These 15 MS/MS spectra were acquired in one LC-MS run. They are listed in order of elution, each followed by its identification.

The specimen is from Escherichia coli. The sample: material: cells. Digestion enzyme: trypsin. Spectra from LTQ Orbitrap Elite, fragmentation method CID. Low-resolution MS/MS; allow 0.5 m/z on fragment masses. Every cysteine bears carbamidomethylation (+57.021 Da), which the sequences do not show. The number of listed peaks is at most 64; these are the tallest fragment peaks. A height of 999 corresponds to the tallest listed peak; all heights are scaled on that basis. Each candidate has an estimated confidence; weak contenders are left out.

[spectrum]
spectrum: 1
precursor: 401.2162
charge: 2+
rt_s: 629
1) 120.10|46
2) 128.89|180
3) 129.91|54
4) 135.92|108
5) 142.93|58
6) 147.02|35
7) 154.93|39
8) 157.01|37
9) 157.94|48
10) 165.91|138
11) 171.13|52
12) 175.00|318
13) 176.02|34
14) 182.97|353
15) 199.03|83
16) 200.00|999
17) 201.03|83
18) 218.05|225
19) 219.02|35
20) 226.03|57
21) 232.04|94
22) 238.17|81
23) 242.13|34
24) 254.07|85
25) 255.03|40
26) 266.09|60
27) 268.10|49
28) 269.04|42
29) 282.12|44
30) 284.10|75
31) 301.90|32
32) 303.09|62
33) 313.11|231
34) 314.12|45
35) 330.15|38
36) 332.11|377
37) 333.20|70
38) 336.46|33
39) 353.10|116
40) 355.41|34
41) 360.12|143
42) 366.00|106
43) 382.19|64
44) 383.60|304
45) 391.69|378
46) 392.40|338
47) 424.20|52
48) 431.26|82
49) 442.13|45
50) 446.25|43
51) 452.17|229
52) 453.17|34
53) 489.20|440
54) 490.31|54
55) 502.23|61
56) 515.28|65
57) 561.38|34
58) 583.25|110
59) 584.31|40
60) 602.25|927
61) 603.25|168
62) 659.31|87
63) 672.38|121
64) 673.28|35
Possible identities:
* AQLEQGR [99%]
Modified residues: none
Formula: C32H56N12O12
Bond coverage: 5 of 6
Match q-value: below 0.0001
Labelled peaks:
* 175.00 = y_1
* 232.04 = y_2
* 360.12 = y_3
* 489.20 = y_4
* 602.25 = y_5
* 200.00 = b_2
* 313.11 = b_3
* 442.13 = b_4
* 157.01 = y_1-H2O
* 182.97 = b_2-NH3
* 424.20 = b_4-H2O
* 392.40 = parent-H2O(2+)
* 490.31 = y_4 isotope
* 603.25 = y_5 isotope

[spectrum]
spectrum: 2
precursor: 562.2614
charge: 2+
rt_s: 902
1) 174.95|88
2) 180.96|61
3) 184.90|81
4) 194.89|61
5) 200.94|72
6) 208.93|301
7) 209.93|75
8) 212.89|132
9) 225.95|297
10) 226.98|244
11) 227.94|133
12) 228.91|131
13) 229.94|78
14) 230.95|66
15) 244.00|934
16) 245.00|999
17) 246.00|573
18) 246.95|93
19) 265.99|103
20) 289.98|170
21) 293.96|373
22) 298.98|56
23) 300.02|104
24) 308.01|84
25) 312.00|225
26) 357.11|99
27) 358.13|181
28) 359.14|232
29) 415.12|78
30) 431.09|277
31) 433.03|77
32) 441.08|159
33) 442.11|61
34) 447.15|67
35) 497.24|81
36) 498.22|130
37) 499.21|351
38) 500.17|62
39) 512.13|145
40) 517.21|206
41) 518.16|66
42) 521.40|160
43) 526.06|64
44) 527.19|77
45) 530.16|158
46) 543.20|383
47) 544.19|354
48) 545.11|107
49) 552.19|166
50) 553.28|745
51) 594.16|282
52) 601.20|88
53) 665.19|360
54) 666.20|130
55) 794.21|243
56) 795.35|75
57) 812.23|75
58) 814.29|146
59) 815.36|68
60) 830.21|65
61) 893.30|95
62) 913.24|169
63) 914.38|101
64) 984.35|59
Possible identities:
* ETVEAYHM(ox)K [99%]
Modified residues: oxidation on M8
Formula: C48H74N12O17S
Bond coverage: 6 of 8
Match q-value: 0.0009
Labelled peaks:
* 293.96 = y_2
* 431.09 = y_3
* 594.16 = y_4
* 665.19 = y_5
* 794.21 = y_6
* 893.30 = y_7
* 447.15 = y_7(2+)
* 230.95 = b_2
* 530.16 = b_5
* 830.21 = b_7
* 212.89 = b_2-H2O
* 312.00 = b_3-H2O
* 441.08 = b_4-H2O
* 512.13 = b_5-H2O
* 812.23 = b_7-H2O
* 553.28 = parent-H2O(2+)
* 666.20 = y_5 isotope
* 795.35 = y_6 isotope

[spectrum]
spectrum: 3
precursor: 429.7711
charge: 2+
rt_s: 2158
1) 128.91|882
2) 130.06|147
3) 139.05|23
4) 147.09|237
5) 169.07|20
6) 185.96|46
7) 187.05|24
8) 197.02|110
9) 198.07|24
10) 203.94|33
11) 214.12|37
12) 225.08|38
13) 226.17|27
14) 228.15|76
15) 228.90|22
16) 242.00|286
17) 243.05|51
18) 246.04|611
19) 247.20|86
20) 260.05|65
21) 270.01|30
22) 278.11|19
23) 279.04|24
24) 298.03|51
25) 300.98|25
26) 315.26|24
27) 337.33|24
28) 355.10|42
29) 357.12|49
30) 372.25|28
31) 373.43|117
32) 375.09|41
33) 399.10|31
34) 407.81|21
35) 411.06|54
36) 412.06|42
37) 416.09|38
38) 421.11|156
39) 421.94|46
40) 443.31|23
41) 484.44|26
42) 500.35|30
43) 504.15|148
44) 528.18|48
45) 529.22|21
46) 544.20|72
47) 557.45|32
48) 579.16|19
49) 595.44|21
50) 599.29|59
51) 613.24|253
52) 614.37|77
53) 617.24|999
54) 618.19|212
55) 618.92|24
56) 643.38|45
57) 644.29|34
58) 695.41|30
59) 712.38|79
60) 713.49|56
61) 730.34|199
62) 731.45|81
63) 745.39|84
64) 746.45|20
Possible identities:
* IKLEEVK [99%]
Modified residues: none
Formula: C39H71N9O12
Bond coverage: 6 of 6
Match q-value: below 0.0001
Labelled peaks:
* 147.09 = y_1
* 246.04 = y_2
* 375.09 = y_3
* 504.15 = y_4
* 617.24 = y_5
* 745.39 = y_6
* 373.43 = y_6(2+)
* 242.00 = b_2
* 355.10 = b_3
* 613.24 = b_5
* 712.38 = b_6
* 128.91 = y_1-H2O
* 357.12 = y_3-H2O
* 599.29 = y_5-H2O
* 225.08 = b_2-NH3
* 214.12 = a_2
* 614.37 = b_5 isotope
* 618.19 = y_5 isotope
* 746.45 = y_6 isotope

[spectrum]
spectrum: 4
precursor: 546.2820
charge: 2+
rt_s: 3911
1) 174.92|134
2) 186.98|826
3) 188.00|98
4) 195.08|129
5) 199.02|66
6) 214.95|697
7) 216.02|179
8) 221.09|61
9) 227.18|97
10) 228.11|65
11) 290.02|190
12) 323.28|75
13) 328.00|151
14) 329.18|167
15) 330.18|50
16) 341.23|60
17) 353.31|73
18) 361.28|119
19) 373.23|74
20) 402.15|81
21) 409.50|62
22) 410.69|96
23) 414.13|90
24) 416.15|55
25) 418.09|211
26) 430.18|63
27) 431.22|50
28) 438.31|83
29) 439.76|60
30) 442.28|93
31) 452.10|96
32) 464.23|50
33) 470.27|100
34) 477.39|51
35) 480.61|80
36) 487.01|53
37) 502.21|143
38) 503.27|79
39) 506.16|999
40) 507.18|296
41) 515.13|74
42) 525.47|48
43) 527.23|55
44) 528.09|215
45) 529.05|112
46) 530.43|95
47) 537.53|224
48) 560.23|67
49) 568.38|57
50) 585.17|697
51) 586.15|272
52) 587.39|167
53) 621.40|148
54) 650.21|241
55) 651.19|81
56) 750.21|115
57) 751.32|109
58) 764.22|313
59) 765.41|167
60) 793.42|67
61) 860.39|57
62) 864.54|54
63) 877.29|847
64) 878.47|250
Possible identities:
* TLLNTMQDR [99%]
Modified residues: none
Formula: C44H78N14O16S
Bond coverage: 6 of 8
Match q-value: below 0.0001
Labelled peaks:
* 174.92 = y_1
* 290.02 = y_2
* 418.09 = y_3
* 650.21 = y_5
* 764.22 = y_6
* 877.29 = y_7
* 214.95 = b_2
* 328.00 = b_3
* 442.28 = b_4
* 186.98 = a_2
* 414.13 = a_4
* 651.19 = y_5 isotope
* 765.41 = y_6 isotope
* 878.47 = y_7 isotope

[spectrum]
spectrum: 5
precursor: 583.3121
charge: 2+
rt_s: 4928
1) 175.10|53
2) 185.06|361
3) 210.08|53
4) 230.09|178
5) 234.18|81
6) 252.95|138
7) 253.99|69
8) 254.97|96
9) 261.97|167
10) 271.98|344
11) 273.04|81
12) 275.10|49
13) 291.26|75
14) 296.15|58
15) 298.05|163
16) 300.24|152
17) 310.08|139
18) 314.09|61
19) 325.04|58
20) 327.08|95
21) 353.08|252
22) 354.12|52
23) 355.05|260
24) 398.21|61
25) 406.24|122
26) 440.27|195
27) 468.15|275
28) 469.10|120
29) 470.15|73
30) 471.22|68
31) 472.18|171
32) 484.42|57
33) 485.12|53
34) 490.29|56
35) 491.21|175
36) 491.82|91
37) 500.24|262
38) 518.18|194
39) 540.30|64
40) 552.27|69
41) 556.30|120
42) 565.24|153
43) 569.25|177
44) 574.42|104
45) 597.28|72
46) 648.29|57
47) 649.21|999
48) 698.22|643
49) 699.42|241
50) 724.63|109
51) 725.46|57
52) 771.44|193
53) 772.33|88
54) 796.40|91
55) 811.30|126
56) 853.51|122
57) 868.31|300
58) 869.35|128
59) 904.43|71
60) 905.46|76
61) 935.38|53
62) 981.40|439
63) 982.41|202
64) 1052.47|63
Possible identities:
* IALGIEYDGSK [99%]
Modified residues: none
Formula: C52H84N12O18
Bond coverage: 8 of 10
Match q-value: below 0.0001
Labelled peaks:
* 234.18 = y_2
* 291.26 = y_3
* 569.25 = y_5
* 698.22 = y_6
* 811.30 = y_7
* 868.31 = y_8
* 981.40 = y_9
* 491.21 = y_9(2+)
* 1052.47 = y_10
* 185.06 = b_2
* 298.05 = b_3
* 355.05 = b_4
* 468.15 = b_5
* 597.28 = b_6
* 552.27 = y_5-NH3
* 327.08 = a_4
* 440.27 = a_5
* 904.43 = a_9
* 406.24 = y_4 or y_7(2+)
* 574.42 = parent-H2O(2+)
* 869.35 = y_8 isotope
* 982.41 = y_9 isotope

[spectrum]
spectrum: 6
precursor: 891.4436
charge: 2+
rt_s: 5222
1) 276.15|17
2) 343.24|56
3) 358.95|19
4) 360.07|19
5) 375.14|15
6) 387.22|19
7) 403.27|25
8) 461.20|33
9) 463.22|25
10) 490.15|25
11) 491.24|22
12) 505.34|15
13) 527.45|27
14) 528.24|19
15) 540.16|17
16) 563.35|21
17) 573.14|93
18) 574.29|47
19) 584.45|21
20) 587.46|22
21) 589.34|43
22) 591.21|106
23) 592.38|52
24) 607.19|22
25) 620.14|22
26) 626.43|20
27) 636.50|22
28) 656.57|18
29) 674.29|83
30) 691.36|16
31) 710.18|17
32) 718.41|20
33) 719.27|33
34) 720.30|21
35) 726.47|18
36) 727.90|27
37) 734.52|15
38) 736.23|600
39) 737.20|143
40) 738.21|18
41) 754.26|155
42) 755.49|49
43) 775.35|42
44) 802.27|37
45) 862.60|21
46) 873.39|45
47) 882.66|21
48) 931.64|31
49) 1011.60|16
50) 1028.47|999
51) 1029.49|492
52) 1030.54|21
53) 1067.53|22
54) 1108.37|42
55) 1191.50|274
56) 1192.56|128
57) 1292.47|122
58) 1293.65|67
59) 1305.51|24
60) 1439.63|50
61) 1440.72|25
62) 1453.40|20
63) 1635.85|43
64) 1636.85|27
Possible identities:
* DVQFTYPEQSQQALK [99%]
Modified residues: none
Formula: C79H120N20O27
Bond coverage: 6 of 14
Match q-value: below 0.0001
Labelled peaks:
* 674.29 = y_6
* 802.27 = y_7
* 1028.47 = y_9
* 1191.50 = y_10
* 1292.47 = y_11
* 1439.63 = y_12
* 490.15 = b_4
* 591.21 = b_5
* 754.26 = b_6
* 1108.37 = b_9
* 775.35 = y_13-H2O(2+)
* 573.14 = b_5-H2O
* 736.23 = b_6-H2O
* 1305.51 = b_11-H2O
* 563.35 = a_5
* 592.38 = b_5 isotope
* 1029.49 = y_9 isotope
* 1192.56 = y_10 isotope
* 1293.65 = y_11 isotope
* 1440.72 = y_12 isotope

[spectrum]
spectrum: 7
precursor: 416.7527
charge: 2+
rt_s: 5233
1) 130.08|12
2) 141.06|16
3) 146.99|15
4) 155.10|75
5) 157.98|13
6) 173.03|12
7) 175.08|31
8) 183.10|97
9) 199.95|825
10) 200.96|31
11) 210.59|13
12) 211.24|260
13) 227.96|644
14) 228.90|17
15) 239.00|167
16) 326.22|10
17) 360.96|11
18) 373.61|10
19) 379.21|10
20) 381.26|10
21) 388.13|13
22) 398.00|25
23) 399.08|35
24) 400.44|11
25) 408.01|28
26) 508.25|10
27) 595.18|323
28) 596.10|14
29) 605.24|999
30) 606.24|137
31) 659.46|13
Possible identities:
* NIPFTLK [95%]
Modified residues: none
Formula: C40H65N9O10
Bond coverage: 1 of 6
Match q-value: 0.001
Labelled peaks:
* 605.24 = y_5
* 227.96 = b_2
* 211.24 = b_2-NH3
* 199.95 = a_2
* 606.24 = y_5 isotope

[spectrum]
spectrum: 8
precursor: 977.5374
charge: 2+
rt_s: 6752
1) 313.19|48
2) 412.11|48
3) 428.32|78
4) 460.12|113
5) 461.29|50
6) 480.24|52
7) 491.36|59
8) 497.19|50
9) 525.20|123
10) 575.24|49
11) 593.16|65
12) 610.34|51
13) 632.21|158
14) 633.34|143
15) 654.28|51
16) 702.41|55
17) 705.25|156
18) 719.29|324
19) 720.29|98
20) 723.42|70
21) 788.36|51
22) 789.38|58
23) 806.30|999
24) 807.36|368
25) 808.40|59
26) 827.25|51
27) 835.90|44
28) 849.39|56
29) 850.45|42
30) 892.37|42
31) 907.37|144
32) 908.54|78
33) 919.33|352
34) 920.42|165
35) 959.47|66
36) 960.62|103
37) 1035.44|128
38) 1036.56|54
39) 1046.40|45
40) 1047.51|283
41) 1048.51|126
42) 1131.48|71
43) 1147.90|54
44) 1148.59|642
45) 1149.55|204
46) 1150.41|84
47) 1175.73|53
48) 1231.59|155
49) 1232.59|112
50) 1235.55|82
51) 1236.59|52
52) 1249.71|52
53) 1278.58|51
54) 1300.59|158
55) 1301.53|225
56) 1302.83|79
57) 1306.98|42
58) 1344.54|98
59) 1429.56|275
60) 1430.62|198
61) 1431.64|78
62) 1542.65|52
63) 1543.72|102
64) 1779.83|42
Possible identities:
* TPINALLGQNQVTLSQTR [90%]
Modified residues: none
Formula: C83H144N26O28
Bond coverage: 7 of 17
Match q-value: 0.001
Labelled peaks:
* 491.36 = y_4
* 705.25 = y_6
* 1046.40 = y_9
* 1231.59 = y_11
* 1344.54 = y_12
* 497.19 = b_5
* 610.34 = b_6
* 723.42 = b_7
* 1249.71 = b_12
* 1779.83 = b_17
* 480.24 = b_5-NH3
* 593.16 = b_6-NH3
* 1232.59 = y_11 isotope

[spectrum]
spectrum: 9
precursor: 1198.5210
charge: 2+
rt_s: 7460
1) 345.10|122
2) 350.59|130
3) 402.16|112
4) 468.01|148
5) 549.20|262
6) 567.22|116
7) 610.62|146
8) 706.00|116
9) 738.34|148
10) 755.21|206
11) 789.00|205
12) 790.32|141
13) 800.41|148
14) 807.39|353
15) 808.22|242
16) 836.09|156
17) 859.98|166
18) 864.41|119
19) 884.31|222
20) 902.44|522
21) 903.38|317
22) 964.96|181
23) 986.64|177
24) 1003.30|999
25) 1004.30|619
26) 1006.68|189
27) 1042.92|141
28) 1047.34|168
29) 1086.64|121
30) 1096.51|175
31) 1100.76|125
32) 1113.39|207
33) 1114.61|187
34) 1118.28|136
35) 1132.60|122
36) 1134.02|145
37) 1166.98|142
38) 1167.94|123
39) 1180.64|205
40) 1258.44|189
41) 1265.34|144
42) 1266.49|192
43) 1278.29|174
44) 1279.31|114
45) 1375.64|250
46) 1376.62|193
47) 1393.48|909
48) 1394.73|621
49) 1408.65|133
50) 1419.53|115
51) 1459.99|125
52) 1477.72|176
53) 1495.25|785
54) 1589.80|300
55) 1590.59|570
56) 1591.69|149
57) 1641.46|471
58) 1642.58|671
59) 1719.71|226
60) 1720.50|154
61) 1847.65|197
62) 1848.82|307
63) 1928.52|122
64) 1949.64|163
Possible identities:
* (pyro)-QKLDTWFSEM(ox)QPVEETQDGE [99%]
Modified residues: cyclisation to pyroglutamate on the N-terminus and oxidation on M10
Formula: C103H150N24O40S
Bond coverage: 10 of 19
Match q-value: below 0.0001
Labelled peaks:
* 549.20 = y_5
* 807.39 = y_7
* 1003.30 = y_9
* 1278.29 = y_11
* 1641.46 = y_14
* 1928.52 = y_16
* 468.01 = b_4
* 755.21 = b_6
* 902.44 = b_7
* 1118.28 = b_9
* 1265.34 = b_10
* 1393.48 = b_11
* 1589.80 = b_13
* 859.98 = b_14(2+)
* 1847.65 = b_15
* 1096.51 = b_18(2+)
* 1113.39 = y_10-H2O
* 1134.02 = y_19-H2O(2+)
* 738.34 = b_6-NH3
* 884.31 = b_7-H2O
* 903.38 = b_7 isotope
* 1004.30 = y_9 isotope
* 1279.31 = y_11 isotope

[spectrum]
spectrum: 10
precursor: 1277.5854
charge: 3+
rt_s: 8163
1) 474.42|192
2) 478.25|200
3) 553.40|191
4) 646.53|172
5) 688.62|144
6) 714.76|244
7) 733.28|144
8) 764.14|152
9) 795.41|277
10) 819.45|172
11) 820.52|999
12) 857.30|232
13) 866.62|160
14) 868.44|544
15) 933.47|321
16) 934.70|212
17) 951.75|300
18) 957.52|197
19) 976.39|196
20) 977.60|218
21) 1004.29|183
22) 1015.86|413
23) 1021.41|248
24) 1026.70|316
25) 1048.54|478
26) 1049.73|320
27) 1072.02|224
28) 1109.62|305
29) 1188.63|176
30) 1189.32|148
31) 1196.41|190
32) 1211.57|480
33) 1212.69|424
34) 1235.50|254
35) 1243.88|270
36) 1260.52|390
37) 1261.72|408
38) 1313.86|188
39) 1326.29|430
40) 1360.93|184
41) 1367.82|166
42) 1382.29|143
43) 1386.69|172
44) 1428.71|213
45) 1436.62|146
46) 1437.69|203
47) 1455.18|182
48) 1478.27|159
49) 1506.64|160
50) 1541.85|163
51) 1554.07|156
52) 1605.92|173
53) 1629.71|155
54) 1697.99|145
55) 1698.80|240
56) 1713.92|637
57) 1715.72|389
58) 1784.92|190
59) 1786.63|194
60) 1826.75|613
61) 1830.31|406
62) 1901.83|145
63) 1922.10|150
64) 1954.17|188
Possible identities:
* VVESNHPDYQSGDWVLGYSGWQDYDISSGDDLVK [90%]
Modified residues: none
Formula: C170H240N42O60
Bond coverage: 14 of 33
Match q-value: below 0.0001
Labelled peaks:
* 474.42 = y_4
* 646.53 = y_6
* 733.28 = y_7
* 820.52 = y_8
* 933.47 = y_9
* 1048.54 = y_10
* 1211.57 = y_11
* 1326.29 = y_12
* 1697.99 = y_15
* 1784.92 = y_16
* 1428.71 = b_13
* 714.76 = b_13(2+)
* 1713.92 = b_15
* 857.30 = b_15(2+)
* 1826.75 = b_16
* 1189.32 = b_21(2+)
* 1506.64 = b_26(2+)
* 1436.62 = y_13-H2O
* 1437.69 = y_13-NH3
* 1386.69 = y_25-H2O(2+)
* 1049.73 = y_10 isotope
* 1212.69 = y_11 isotope

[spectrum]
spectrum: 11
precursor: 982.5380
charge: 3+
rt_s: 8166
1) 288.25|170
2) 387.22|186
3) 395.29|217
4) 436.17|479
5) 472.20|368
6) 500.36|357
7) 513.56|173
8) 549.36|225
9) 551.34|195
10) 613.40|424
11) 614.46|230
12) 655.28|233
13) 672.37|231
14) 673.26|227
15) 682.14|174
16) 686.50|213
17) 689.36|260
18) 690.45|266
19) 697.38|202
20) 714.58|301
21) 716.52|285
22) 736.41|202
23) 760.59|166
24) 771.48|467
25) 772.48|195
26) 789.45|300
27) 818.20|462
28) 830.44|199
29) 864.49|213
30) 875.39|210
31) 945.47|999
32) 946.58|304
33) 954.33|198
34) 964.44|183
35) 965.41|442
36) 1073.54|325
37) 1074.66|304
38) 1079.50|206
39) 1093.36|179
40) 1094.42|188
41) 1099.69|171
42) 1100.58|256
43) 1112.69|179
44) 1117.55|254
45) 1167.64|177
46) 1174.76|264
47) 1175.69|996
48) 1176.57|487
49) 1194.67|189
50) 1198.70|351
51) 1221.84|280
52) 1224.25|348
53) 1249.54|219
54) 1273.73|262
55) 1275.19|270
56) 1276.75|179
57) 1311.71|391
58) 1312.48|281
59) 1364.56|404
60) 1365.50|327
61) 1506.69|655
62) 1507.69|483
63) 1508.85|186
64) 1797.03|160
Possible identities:
* M(ox)APALLTGNTIVIKPSEFTPNNAIAFAK [90%]
Modified residues: oxidation on M1
Formula: C134H217N33O39S
Bond coverage: 12 of 27
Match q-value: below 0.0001
Labelled peaks:
* 436.17 = y_4
* 549.36 = y_5
* 945.47 = y_9
* 1506.69 = y_14
* 818.20 = y_15(2+)
* 387.22 = b_4
* 500.36 = b_5
* 613.40 = b_6
* 714.58 = b_7
* 771.48 = b_8
* 1099.69 = b_11
* 1198.70 = b_12
* 1311.71 = b_13
* 716.52 = y_7-H2O
* 830.44 = y_8-H2O
* 288.25 = a_3
* 686.50 = a_7
* 1364.56 = y_26(2+) or b_26(2+)
* 772.48 = b_8 isotope
* 946.58 = y_9 isotope
* 1507.69 = y_14 isotope

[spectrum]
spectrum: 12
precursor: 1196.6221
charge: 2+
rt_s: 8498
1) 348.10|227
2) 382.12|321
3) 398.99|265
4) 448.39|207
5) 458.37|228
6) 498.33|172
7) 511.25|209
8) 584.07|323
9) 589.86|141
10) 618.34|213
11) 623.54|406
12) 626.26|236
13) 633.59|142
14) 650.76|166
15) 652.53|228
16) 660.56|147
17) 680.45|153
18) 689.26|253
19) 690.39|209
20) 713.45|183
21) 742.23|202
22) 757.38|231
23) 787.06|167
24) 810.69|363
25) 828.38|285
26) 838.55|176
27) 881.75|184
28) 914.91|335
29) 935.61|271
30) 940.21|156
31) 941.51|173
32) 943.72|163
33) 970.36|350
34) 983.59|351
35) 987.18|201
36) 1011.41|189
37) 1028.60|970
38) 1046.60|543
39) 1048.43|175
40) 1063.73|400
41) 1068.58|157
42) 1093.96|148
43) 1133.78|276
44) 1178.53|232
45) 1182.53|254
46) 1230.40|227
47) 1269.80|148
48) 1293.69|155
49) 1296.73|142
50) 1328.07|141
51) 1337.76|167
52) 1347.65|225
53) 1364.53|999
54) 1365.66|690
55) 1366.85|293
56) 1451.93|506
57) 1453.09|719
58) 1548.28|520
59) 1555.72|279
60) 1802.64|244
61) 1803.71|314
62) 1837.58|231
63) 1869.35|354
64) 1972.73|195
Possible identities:
* NIETADLALSPGFNFLVGANGSGK [90%]
Modified residues: none
Formula: C106H166N28O35
Bond coverage: 9 of 23
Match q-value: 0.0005
Labelled peaks:
* 348.10 = y_4
* 689.26 = y_8
* 1063.73 = y_11
* 1364.53 = y_14
* 1451.93 = y_15
* 458.37 = b_4
* 757.38 = b_7
* 828.38 = b_8
* 941.51 = b_9
* 1028.60 = b_10
* 1182.53 = b_12
* 1347.65 = y_14-NH3
* 511.25 = b_5-H2O
* 626.26 = b_6-H2O
* 1011.41 = b_10-NH3
* 1365.66 = y_14 isotope

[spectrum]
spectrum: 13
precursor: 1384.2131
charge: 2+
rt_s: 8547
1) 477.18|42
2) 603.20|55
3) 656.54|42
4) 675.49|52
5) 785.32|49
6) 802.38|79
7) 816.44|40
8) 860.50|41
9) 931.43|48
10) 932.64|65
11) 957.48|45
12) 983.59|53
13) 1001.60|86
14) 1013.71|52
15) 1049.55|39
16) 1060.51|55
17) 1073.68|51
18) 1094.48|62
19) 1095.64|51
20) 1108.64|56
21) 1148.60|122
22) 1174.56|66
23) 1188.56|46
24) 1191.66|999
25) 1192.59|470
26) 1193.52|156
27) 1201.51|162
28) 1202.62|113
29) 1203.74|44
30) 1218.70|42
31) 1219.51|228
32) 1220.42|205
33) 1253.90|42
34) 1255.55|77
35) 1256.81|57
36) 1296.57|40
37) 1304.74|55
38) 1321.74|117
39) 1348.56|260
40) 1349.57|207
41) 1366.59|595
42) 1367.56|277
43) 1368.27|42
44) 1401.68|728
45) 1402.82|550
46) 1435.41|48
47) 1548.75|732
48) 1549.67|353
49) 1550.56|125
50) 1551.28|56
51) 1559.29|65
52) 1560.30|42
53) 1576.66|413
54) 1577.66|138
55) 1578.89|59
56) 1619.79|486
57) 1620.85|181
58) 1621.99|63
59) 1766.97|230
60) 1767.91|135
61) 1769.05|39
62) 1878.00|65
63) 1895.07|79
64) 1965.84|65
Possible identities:
* AAMLQTGEAQFAFPIPYEQATLLEK [99%]
Modified residues: none
Formula: C127H195N29O38S
Bond coverage: 11 of 24
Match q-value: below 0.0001
Labelled peaks:
* 603.20 = y_5
* 931.43 = y_8
* 1094.48 = y_9
* 1191.66 = y_10
* 1304.74 = y_11
* 1401.68 = y_12
* 1548.75 = y_13
* 1619.79 = y_14
* 1766.97 = y_15
* 1895.07 = y_16
* 1001.60 = b_10
* 1148.60 = b_11
* 1219.51 = b_12
* 1366.59 = b_13
* 1576.66 = b_15
* 1965.84 = b_18
* 1174.56 = y_10-NH3
* 1878.00 = y_16-NH3
* 785.32 = b_8-NH3
* 1201.51 = b_12-H2O
* 1348.56 = b_13-H2O
* 1095.64 = y_9 isotope
* 1192.59 = y_10 isotope
* 1202.62 = b_12-H2O isotope
* 1220.42 = b_12 isotope
* 1367.56 = b_13 isotope
* 1402.82 = y_12 isotope
* 1549.67 = y_13 isotope
* 1577.66 = b_15 isotope
* 1620.85 = y_14 isotope
* 1767.91 = y_15 isotope

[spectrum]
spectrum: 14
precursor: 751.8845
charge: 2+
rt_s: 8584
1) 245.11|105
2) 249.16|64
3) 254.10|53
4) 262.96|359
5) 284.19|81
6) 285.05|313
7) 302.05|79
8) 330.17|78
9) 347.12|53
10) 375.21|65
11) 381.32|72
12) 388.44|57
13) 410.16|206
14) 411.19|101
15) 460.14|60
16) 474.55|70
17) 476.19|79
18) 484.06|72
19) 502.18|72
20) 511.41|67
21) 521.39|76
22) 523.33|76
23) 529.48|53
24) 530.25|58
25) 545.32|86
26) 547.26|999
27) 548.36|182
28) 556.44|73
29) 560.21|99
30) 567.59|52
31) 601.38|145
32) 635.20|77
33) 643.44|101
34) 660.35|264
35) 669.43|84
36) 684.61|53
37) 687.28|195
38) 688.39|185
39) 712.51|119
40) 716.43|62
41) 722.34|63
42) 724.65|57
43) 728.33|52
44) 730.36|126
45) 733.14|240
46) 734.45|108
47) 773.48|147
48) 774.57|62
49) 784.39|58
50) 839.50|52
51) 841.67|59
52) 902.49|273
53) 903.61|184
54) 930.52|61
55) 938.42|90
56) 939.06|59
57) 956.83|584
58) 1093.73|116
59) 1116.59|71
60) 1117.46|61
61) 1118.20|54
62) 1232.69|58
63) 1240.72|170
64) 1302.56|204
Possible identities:
* VTADDVELIHFPF [99%]
Modified residues: none
Formula: C71H103N15O21
Bond coverage: 10 of 12
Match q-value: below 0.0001
Labelled peaks:
* 262.96 = y_2
* 410.16 = y_3
* 547.26 = y_4
* 660.35 = y_5
* 773.48 = y_6
* 902.49 = y_7
* 1116.59 = y_9
* 1302.56 = y_11
* 502.18 = b_5
* 601.38 = b_6
* 730.36 = b_7
* 956.83 = b_9
* 1093.73 = b_10
* 1240.72 = b_11
* 669.43 = b_12(2+)
* 245.11 = y_2-H2O
* 254.10 = b_3-H2O
* 712.51 = b_7-H2O
* 938.42 = b_9-H2O
* 548.36 = y_4 isotope
* 774.57 = y_6 isotope
* 903.61 = y_7 isotope
* 1117.46 = y_9 isotope

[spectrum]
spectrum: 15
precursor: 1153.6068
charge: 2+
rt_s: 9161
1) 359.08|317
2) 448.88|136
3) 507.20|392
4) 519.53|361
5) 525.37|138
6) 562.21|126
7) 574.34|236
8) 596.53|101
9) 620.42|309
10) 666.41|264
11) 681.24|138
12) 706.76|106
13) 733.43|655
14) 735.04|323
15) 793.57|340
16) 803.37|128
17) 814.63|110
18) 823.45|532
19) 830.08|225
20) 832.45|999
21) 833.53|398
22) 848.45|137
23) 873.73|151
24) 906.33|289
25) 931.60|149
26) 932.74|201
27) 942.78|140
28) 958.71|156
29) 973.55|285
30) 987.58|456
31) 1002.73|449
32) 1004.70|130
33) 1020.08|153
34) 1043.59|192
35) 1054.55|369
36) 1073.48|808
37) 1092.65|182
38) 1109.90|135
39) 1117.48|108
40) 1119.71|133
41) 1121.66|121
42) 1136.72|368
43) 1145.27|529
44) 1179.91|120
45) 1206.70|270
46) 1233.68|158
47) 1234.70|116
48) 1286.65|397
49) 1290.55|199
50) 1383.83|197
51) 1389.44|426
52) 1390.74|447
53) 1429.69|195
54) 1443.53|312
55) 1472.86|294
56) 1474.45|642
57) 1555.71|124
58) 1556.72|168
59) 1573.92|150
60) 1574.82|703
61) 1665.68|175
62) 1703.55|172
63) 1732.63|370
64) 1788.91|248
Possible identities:
* VVALGDTDFTDVAAVVITAADSR [90%]
Modified residues: none
Formula: C100H164N26O36
Bond coverage: 8 of 22
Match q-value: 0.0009
Labelled peaks:
* 519.53 = y_5
* 620.42 = y_6
* 733.43 = y_7
* 832.45 = y_8
* 931.60 = y_9
* 1002.73 = y_10
* 1073.48 = y_11
* 1054.55 = y_21(2+)
* 1233.68 = b_12
* 1573.92 = b_16
* 814.63 = y_8-H2O
* 1286.65 = b_13-H2O
* 1555.71 = b_16-H2O
* 833.53 = y_8 isotope
* 1234.70 = b_12 isotope